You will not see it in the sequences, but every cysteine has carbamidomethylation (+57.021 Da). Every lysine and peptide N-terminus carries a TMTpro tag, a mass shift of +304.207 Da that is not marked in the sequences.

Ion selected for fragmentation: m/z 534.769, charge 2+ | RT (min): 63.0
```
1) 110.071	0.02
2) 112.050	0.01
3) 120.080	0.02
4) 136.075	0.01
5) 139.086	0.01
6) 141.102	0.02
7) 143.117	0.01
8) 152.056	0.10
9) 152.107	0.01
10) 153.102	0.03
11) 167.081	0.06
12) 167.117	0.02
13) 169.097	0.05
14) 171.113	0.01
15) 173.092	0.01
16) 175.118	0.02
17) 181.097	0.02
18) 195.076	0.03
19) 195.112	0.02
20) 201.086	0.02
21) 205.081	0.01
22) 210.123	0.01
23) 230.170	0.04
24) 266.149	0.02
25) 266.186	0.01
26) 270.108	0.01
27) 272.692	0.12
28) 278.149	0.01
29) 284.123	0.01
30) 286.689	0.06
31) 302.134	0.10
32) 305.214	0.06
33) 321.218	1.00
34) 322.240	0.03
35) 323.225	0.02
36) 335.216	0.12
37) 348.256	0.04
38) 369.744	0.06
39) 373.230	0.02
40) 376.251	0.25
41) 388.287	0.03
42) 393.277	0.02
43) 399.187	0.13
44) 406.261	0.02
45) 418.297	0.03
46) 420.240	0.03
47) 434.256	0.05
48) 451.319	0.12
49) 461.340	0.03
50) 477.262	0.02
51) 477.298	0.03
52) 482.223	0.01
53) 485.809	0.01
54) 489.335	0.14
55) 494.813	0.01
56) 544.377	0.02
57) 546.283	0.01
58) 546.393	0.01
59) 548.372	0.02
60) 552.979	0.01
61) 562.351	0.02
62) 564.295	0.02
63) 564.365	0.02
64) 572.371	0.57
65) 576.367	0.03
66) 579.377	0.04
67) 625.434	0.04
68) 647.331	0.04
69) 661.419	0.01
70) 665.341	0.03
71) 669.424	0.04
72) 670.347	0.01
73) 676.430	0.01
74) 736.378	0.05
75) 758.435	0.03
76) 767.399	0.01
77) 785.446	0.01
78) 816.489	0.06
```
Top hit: ALT[Phospho]PPAD
Estimated confidence: 99%
Modified residues: phosphorylation on T3
Chemical formula: C38[13C]7H75N8[15N]2O17P
Explained intensity: 34%
Bonds covered: 5 of 6
Precursor neutral mass: 1067.523 Da
Termini: one end was not made by the enzyme
Order taken from the database: A6-D7
Peaks accounted for: 205.081: y2 | 266.149: int PPA | 284.123: y3-H2O | 302.134: y3 | 305.214: intact tag | 348.256: a1 | 376.251: b1 | 399.187: y4 | 461.340: a2 | 482.223: y5-H3PO4 | 489.335: b2 | 572.371: b3-H3PO4 | 669.424: b4-H3PO4 | 670.347: b3 | 767.399: b4

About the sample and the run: The sample was taken from Mus musculus. Recorded for this sample: material: chondrocytes; extract: phosphopeptide enriched (Fe-NTA); fraction: 01. Protein digestion was performed with trypsin. What were the spectra measured on? Orbitrap Fusion Lumos.